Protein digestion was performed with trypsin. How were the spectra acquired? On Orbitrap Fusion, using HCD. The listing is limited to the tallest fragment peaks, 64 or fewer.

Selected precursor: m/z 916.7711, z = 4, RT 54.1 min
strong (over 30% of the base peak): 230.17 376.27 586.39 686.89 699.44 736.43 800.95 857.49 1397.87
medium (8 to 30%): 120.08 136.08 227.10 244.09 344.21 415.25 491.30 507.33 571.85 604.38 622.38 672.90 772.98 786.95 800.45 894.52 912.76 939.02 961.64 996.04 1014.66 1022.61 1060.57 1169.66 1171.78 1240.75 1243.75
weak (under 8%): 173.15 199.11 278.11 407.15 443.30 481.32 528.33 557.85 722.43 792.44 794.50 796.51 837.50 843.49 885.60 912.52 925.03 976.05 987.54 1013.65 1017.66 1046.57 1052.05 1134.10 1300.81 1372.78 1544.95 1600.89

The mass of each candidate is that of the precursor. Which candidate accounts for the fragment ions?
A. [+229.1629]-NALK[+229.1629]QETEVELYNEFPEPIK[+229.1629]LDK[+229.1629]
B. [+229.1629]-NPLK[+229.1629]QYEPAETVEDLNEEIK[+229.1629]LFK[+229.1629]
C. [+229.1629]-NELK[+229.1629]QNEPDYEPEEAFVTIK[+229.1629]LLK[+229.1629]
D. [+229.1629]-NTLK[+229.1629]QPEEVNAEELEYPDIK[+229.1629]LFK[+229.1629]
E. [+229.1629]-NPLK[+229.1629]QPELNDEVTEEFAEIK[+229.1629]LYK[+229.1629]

Answer: A ([+229.1629]-NALK[+229.1629]QETEVELYNEFPEPIK[+229.1629]LDK[+229.1629]). b and y ions matched in the spectrum: 34 for A, 2 for B, 2 for C, 2 for D and 3 for E.

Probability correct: 99%
Interpreted peaks:
120.08: imm F
136.08: imm Y
199.11: PE-28 internal
227.10: PE internal
230.17: cleaved tag
244.09: NE internal
278.11: YN internal
344.21: b1
376.27: y1
407.15: YNE internal
415.25: b2
443.30: b4^2
481.32: y4^2
491.30: y2
507.33: b5^2
528.33: b3
571.85: b6^2
586.39: y6^2
604.38: y3
622.38: b7^2
686.89: b8^2
699.44: y8^2
736.43: b9^2
772.98: y9^2
792.44: b10-17^2
794.50: PEPIK[+229.1629] internal
796.51: PIK[+229.1629]LD internal
800.95: b10^2
837.50: y10^2
857.49: b11^2
885.60: b4
894.52: y11^2
912.52: precursor-17^4
912.76: precursor-17^4 isotope
939.02: b12^2
961.64: y4
976.05: y12^2
987.54: b13-17^2
996.04: b13^2
1013.65: b5
1052.05: b14-17^2
1060.57: b14^2
1134.10: b15^2
1171.78: y6
1300.81: y7
1372.78: b8
1397.87: y8
1544.95: y9
1600.89: b10